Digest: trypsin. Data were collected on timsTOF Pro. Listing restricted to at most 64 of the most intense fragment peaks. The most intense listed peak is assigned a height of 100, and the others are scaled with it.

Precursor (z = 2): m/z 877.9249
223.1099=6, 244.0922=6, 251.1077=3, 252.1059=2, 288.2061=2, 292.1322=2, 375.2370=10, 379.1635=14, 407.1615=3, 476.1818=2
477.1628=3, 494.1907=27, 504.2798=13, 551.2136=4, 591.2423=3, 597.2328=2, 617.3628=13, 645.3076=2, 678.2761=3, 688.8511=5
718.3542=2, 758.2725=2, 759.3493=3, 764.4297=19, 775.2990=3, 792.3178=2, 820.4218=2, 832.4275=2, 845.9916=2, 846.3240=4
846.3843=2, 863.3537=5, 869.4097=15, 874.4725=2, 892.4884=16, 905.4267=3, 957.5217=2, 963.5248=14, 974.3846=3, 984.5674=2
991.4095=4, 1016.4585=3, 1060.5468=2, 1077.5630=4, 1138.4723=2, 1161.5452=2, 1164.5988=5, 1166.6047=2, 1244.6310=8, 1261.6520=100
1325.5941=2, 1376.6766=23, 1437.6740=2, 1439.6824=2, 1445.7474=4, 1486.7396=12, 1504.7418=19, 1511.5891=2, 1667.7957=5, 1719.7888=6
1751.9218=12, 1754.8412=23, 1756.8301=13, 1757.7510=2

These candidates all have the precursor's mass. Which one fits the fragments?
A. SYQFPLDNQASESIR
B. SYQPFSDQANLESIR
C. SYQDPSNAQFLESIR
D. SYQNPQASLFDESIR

C
Counting the matched b and y ions gives 9 for A, 11 for B, 23 for C and 9 for D.

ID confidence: confident, 99%
Peak labels:
mz,ion
223.1099,a2
244.0922,QD internal
251.1077,b2
288.2061,y2
292.1322,YQ internal
375.2370,y3
379.1635,b3
476.1818,b4-H2O
477.1628,b4-NH3
494.1907,b4
504.2798,y4
591.2423,b5
617.3628,y5
678.2761,b6
688.8511,y12(2+)
764.4297,y6
775.2990,b7-NH3
792.3178,b7
846.3240,b8-NH3
863.3537,b8
869.4097,precursor-NH3(2+)
874.4725,y7-H2O
892.4884,y7
963.5248,y8
974.3846,b9-NH3
991.4095,b9
1060.5468,y9-NH3
1077.5630,y9
1138.4723,b10
1164.5988,y10
1244.6310,y11-NH3
1261.6520,y11
1376.6766,y12
1486.7396,y13-H2O
1504.7418,y13
1667.7957,y14
1754.8412,precursor